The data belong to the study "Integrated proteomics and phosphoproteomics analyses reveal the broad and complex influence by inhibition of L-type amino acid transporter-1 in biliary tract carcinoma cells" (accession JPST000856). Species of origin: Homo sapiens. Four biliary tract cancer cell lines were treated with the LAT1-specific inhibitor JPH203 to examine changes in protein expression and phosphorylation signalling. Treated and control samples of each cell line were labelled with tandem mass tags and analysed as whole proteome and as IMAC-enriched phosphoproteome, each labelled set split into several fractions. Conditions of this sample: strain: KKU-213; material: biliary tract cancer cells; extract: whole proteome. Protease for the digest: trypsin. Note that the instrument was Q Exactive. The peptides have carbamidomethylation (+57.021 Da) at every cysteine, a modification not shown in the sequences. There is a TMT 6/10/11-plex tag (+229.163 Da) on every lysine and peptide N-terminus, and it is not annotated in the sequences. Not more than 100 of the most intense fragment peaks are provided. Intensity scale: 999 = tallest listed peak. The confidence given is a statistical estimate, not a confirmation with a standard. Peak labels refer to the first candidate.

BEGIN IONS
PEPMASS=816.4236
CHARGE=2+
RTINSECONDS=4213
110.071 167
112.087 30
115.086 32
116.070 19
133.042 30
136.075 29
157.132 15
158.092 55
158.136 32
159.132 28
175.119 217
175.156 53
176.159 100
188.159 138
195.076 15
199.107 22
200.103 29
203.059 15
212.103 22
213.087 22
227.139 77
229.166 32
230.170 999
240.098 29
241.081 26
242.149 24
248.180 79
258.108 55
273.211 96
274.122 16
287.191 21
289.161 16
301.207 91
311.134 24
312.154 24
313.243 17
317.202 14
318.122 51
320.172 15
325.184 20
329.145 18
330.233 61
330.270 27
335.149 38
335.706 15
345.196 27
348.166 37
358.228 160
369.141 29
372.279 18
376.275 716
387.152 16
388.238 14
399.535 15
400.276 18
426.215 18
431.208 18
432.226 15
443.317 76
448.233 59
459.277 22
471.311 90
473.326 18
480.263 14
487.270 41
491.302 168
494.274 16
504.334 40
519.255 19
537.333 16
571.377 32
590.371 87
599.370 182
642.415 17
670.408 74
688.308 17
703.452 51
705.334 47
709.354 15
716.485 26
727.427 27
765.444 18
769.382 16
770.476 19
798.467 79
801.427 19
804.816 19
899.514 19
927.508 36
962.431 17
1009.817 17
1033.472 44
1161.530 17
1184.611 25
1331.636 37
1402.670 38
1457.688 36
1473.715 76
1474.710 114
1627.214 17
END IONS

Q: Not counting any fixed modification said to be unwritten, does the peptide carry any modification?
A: No modification to report.

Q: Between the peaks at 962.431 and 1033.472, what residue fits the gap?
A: The two peaks differ by 71.041; this matches alanine (A), residue mass 71.037.

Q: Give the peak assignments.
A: y1 +R (175.12); y2 +C (335.15); y3 +L (448.23); y5 +QE (705.33); y7 +QE (962.43); y8 +A (1033.47); y9 +Q (1161.53); y11 +GL (1331.64); b1 +A (301.21); b2 +G (358.23); b3 +L (471.31); b4 +Q (599.37); b5 +A (670.41); b6 +Q (798.47); b7 +E (927.51); b9 +QE (1184.61); y1-17 (158.09); y2-17 (318.12); y3-17 (431.21); y5-17 (688.31); a1 (273.21); a2 (330.23); a3 (443.32); a4 (571.38); a5 (642.42); a6 (770.48); a7 (899.51); internal AQE-18 (311.13); internal AQE (329.15); internal EQE-18 (369.14); internal EQE (387.15); R-17 immonium (112.09); C(cam) immonium (133.04); cleaved tag (230.17)

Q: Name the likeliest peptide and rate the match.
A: AGLQAQEQELCR
Estimated probability: 0.99